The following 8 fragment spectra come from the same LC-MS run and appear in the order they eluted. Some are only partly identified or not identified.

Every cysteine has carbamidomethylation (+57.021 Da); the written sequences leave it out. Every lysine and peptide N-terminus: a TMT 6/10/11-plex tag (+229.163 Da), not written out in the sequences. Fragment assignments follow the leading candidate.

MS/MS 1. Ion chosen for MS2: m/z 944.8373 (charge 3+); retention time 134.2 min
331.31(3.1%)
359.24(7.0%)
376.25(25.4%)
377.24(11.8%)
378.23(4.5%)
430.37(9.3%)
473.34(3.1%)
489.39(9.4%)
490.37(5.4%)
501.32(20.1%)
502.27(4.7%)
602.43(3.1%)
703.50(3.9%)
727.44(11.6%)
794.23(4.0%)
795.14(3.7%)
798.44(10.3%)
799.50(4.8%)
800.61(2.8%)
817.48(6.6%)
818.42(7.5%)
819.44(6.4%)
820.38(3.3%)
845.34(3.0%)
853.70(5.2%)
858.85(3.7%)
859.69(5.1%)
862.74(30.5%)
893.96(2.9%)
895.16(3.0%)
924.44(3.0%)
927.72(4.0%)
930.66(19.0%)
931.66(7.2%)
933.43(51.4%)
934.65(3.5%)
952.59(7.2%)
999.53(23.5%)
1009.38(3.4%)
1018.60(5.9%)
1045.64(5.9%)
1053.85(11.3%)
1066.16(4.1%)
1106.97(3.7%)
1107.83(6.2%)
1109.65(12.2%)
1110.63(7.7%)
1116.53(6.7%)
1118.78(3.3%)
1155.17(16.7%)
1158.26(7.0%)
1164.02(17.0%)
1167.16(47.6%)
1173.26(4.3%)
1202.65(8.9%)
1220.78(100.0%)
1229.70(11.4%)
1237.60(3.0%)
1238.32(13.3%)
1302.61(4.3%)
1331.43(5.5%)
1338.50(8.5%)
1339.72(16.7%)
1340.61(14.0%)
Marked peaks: 331.31 a1 | 376.25 y1 | 430.37 b2 | 473.34 a3 | 489.39 y2 | 501.32 b3 | 502.27 b3 M+1 | 602.43 y3 | 703.50 y4 | 727.44 b5 | 798.44 b6 | 817.48 y5 | 862.74 y14++ | 930.66 y6 | 931.66 y6 M+1 | 999.53 b18-H2O++ | 1045.64 y7 | 1053.85 y18++ | 1109.65 b9 | 1110.63 b9 M+1 | 1237.60 y22++
Proposed sequence: EAAPEAPVDATGLNEADINTLIK, carrying a sodium ion in place of a proton (+21.982 Da) at an undetermined site (fairly high, 90%)
Protein match: Nascent polypeptide-associated complex subunit alpha (PAPYR_5623, A0ABQ8UHE0)
Residues: 162-184

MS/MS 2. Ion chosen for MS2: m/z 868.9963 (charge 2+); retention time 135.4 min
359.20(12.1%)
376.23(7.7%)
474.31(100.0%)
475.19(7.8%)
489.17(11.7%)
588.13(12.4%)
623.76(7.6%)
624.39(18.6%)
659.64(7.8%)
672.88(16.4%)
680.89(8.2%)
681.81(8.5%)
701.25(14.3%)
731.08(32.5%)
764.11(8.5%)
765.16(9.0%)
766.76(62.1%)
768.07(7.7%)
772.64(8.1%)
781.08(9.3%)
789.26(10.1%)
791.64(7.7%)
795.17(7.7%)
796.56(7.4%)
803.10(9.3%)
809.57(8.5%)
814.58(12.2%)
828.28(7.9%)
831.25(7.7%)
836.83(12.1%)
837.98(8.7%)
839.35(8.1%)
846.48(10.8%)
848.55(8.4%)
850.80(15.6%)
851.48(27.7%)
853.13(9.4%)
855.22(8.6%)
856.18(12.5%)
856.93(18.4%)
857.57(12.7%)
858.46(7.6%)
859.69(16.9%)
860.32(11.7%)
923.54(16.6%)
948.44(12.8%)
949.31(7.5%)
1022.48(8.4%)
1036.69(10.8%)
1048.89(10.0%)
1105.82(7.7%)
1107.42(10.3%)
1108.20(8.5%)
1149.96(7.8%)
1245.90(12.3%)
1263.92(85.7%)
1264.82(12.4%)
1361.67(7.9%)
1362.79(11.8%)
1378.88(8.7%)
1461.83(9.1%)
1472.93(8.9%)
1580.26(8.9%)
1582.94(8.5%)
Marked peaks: 359.20 b1 | 376.23 y1 | 474.31 b2 | 475.19 b2 M+1 | 489.17 y2 | 588.13 b3 | 701.25 b4 | 796.56 b5-H2O | 814.58 b5 | 848.55 y5-H2O | 860.32 precursor-H2O++ | 923.54 y6 | 1036.69 y7 | 1263.92 y9 | 1264.82 y9 M+1 | 1378.88 y10
Proposed sequence: EN[Deamidated]NLLGTFELK (medium, 65%) or ENN[Deamidated]LLGTFELK (very low, 35%)

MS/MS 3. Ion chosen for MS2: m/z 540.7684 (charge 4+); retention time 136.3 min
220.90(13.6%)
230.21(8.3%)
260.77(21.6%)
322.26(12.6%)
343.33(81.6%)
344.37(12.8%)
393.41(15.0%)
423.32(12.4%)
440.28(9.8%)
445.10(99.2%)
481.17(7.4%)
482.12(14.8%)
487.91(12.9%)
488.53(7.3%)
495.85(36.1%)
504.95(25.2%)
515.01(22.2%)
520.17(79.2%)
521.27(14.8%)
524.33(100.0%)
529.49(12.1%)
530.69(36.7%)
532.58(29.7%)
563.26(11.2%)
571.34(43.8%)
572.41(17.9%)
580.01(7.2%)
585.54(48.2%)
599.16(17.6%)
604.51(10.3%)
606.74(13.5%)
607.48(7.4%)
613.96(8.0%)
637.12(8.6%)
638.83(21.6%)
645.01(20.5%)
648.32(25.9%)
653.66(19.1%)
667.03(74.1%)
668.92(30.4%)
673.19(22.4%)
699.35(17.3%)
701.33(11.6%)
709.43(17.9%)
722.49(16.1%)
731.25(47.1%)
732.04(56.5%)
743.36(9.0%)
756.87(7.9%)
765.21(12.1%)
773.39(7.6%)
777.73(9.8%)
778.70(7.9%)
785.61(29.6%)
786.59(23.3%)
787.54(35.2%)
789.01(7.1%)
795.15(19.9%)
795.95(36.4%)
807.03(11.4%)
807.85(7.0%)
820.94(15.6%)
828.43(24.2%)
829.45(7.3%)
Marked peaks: none made
Proposed sequence: none found

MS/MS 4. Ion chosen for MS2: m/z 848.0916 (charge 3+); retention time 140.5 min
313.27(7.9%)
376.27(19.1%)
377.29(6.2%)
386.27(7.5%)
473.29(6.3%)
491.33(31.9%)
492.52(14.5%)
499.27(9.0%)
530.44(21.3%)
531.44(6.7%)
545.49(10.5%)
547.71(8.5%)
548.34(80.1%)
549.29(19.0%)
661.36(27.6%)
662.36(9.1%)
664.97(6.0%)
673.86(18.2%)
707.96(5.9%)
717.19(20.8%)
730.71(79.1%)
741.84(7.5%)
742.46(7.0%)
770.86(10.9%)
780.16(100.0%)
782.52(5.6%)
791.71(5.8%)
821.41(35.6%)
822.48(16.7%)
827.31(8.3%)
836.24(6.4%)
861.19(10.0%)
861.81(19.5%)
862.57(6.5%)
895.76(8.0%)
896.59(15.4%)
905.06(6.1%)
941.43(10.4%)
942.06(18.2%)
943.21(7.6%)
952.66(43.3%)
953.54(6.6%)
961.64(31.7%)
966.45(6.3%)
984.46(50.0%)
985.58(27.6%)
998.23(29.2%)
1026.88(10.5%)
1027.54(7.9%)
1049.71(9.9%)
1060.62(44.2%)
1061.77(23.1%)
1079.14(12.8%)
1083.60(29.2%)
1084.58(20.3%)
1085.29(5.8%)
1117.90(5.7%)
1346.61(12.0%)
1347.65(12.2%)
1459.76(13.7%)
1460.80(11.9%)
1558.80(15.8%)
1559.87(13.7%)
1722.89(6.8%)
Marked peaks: 376.27 y1 | 377.29 y1 M+1 | 473.29 y2-H2O | 491.33 y2 | 548.34 y3 | 549.29 y3 M+1 | 661.36 y4 | 662.36 y4 M+1 | 664.97 b11-H2O++ | 673.86 b11++ | 730.71 b12++ | 741.84 y11++ | 770.86 b13-H2O++ | 780.16 b13++ | 782.52 y12-H2O++ | 791.71 y12++ | 821.41 y5 | 822.48 y5 M+1 | 861.81 b14++ | 941.43 b15++ | 961.64 b7 | 966.45 y6-H2O | 984.46 y6 | 985.58 y6 M+1 | 998.23 b16++ | 1026.88 b17++ | 1060.62 b8 | 1061.77 b8 M+1 | 1083.60 y7 | 1084.58 y7 M+1 | 1346.61 b11 | 1347.65 b11 M+1 | 1459.76 b12 | 1460.80 b12 M+1 | 1558.80 b13 | 1559.87 b13 M+1
Proposed sequence: EADGN[Deamidated]MLVGNDIVYCLGDK (fairly high, 95%)
Modified residues: deamidation on N5
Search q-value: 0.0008
Protein match: Glyceraldehyde-3-phosphate dehydrogenase (GAPDH3, A0SNX1)
Residues: 69-87

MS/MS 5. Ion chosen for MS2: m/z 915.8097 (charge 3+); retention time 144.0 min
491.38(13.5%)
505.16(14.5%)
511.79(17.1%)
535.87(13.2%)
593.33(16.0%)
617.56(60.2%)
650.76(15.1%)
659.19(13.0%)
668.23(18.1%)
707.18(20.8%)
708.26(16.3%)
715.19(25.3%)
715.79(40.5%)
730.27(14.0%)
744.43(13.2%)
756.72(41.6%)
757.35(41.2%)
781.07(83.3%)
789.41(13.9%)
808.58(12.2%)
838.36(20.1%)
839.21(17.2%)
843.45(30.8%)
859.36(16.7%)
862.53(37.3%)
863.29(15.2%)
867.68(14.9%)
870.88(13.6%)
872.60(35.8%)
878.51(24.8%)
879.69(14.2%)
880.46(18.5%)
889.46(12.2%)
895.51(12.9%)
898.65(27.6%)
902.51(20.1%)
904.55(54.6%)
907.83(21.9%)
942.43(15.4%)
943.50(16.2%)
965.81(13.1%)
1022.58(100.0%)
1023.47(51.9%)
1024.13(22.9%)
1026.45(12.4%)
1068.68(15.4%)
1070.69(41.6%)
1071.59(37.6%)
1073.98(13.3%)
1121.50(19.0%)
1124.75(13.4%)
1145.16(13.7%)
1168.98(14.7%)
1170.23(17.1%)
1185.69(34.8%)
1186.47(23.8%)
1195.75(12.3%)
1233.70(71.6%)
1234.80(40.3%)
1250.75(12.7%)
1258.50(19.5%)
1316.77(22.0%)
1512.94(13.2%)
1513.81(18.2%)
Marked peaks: 511.79 y6++ | 593.33 y7++ | 617.56 b8++ | 715.79 b10++ | 756.72 y10++ | 781.07 b11++ | 838.36 y11++ | 843.45 b5 | 862.53 b12++ | 1022.58 y6 | 1023.47 y6 M+1 | 1070.69 b7 | 1185.69 y7 | 1233.70 b8 | 1234.80 b8 M+1 | 1316.77 y8 | 1512.94 y10
Proposed sequence: ELQ[Deamidated]ELVQYPVMYPEQYEK (fairly high, 95%)
Modified residues: deamidation on Q3
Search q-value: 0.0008
Protein match: Cell division control protein 48 E (PAPYR_6990, A0ABQ8UE22)
Residues: 554-571

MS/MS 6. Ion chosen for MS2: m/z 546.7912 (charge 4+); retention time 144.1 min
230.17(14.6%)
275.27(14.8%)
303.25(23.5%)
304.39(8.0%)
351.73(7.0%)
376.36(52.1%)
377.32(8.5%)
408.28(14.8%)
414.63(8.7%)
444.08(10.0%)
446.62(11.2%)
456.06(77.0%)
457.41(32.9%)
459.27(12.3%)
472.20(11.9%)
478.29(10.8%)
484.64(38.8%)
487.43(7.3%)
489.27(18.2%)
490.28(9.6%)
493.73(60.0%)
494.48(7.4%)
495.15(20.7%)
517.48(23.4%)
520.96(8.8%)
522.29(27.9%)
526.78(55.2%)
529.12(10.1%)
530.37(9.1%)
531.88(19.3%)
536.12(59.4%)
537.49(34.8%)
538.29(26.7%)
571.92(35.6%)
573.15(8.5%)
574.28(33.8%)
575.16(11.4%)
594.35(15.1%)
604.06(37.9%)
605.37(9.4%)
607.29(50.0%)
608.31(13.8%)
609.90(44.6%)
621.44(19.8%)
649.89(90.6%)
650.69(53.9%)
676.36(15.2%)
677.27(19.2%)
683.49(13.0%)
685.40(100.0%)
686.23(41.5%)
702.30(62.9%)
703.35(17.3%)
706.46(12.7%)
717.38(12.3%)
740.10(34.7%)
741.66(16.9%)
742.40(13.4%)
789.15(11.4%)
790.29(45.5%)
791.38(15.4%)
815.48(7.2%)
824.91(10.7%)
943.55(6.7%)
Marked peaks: 351.73 b5++ | 376.36 y1 | 377.32 y1 M+1 | 459.27 b3 | 472.20 b8++ | 493.73 y6++ | 522.29 b9++ or y7++ | 536.12 y2 | 571.92 y8++ | 574.28 b4 | 575.16 b4 M+1 | 607.29 y3 | 608.31 y3 M+1 | 621.44 y9++ | 649.89 y10++ | 683.49 b12++ | 685.40 y11++ | 702.30 b5 | 703.35 b5 M+1 | 706.46 y4 | 740.10 b13++ | 815.48 b6 | 824.91 b15++ | 943.55 b8
Proposed sequence: GTADQLAGVVGEIVACK, carrying a calcium ion in place of two protons (+37.947 Da) at an undetermined site (fairly high, 90%)
Protein match: YgeY family selenium metabolism-linked hydrolase (PAPYR_7431, A0ABQ8UGZ3)
Residues: 163-179

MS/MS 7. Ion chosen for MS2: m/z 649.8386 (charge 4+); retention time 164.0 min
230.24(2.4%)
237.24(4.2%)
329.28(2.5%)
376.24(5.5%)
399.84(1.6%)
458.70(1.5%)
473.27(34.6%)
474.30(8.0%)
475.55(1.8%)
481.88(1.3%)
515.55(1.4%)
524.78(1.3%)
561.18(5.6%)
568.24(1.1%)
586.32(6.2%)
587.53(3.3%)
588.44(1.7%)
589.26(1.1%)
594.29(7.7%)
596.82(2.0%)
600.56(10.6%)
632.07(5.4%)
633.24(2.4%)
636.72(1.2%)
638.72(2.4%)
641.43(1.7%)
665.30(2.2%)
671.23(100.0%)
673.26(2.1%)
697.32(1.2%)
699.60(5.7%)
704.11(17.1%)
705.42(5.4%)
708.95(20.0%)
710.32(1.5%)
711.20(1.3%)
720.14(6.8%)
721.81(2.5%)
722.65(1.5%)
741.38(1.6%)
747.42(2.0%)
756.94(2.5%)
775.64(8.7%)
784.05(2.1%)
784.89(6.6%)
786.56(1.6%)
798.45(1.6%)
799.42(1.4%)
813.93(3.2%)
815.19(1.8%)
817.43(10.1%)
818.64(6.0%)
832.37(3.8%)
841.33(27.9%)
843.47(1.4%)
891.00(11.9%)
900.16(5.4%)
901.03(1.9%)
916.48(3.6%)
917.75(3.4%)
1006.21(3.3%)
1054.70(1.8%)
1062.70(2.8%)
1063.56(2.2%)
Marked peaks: none made
Proposed sequence: not identified

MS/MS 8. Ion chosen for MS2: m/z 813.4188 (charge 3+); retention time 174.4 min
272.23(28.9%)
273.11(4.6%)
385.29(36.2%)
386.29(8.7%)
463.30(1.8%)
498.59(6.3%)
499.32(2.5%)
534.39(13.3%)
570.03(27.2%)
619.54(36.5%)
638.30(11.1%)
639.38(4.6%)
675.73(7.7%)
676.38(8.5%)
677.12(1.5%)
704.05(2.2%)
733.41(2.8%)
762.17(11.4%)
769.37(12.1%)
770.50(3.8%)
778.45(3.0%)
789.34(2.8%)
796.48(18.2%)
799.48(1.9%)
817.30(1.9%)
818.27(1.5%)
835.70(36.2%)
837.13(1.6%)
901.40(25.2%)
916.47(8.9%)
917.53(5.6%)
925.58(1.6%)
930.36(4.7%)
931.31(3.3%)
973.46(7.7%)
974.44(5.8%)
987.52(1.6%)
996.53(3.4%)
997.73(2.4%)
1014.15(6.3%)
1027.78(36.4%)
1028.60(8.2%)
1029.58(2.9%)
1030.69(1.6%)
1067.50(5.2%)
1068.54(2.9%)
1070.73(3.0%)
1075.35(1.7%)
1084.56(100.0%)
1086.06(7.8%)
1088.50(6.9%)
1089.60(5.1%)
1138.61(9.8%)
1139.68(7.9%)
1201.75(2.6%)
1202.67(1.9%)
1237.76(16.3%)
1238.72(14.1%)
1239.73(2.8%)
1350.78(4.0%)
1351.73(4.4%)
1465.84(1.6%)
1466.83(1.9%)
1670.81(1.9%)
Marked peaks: 272.23 y2 | 385.29 y3 | 386.29 y3 M+1 | 534.39 b7++ | 570.03 b8++ | 619.54 b9++ | 638.30 y6 | 639.38 y6 M+1 | 733.41 b11++ | 762.17 b12++ | 769.37 y7 | 770.50 y7 M+1 | 778.45 b4 | 835.70 b13++ | 901.40 b14++ | 916.47 y8 | 917.53 y8 M+1 | 973.46 y9 | 974.44 y9 M+1 | 996.53 b6 | 1027.78 b17++ | 1067.50 b7 | 1068.54 b7 M+1 | 1088.50 y10 | 1089.60 y10 M+1 | 1138.61 b8 | 1139.68 b8 M+1 | 1201.75 y11 | 1202.67 y11 M+1 | 1237.76 b9 | 1238.72 b9 M+1 | 1350.78 b10 | 1465.84 b11 | 1466.83 b11 M+1
Proposed sequence: YQQEFAAAVLDGFMN[Ammonia-loss]GVLPR (medium, 70%)

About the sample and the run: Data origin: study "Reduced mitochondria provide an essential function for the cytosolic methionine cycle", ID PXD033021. Sample origin: Paratrimastix pyriformis. The enzyme used for digestion was trypsin. The mass spectrometer used was Orbitrap Fusion, with CID as the fragmentation method. The fragment scans are low resolution (about ±0.5 m/z).